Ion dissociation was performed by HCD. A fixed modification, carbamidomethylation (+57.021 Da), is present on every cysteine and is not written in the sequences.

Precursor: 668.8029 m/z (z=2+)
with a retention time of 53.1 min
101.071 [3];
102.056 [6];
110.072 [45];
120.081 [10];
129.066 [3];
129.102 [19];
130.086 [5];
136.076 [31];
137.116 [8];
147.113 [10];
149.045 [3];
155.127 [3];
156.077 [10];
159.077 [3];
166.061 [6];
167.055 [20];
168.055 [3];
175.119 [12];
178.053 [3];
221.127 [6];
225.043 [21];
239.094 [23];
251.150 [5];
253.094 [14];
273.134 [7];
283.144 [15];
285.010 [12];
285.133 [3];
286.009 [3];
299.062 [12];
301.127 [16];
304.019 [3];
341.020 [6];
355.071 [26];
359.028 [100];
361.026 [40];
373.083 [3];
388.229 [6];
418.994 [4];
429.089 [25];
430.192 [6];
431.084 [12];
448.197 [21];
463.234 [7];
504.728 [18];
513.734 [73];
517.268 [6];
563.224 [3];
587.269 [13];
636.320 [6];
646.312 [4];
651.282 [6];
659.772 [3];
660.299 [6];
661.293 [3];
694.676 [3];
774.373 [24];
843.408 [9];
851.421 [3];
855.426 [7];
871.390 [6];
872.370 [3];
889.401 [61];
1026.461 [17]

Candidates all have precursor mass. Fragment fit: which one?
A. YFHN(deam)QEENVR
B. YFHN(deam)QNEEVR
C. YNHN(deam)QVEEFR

Chosen: A (YFHN(deam)QEENVR). b and y ions matched: 11 for A, 9 for B and 2 for C.

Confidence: 99%
Peaks accounted for: 101.071 immonium Q, 102.056 immonium E, 110.072 immonium H, 120.081 immonium F, 136.076 immonium Y, 175.119 y1, 253.094 internal HN(deam), 283.144 a2, 285.133 internal FH, 388.229 y3, 430.192 b3-H2O, 448.197 b3, 504.728 y8-H2O 2+, 513.734 y8 2+, 517.268 y4, 563.224 b4, 587.269 y9 2+, 646.312 y5, 774.373 y6, 871.390 y7-H2O, 872.370 y7-NH3, 889.401 y7, 1026.461 y8